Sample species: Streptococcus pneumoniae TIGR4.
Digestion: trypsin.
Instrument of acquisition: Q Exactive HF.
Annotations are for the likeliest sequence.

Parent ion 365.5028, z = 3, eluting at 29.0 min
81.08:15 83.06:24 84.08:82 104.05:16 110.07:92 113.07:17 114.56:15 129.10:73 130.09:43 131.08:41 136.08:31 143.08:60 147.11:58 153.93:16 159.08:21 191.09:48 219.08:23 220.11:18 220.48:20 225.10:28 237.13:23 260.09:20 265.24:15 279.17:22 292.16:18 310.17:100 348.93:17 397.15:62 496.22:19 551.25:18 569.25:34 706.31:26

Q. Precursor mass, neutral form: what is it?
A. It comes to 1093.487 Da, via (m/z − 1.00728) × 3.

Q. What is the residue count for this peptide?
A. It has 10 residues.

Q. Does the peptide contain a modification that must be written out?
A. Negative.

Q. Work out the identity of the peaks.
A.
84.08: imm(K-NH3)
104.05: imm(M)
110.07: imm(H)
129.10: y1-H2O
130.09: y1-NH3
131.08: a2
136.08: imm(Y)
147.11: y1
159.08: b2
191.09: int. SM-CO
219.08: int. SM
225.10: int. HS
237.13: int. VH
260.09: int. SGD
292.16: y2-H2O
310.17: y2
397.15: int. HSGD
551.25: y5-H2O
569.25: y5
706.31: y6

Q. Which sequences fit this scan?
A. ASMVHSGDYK
ID confidence: very high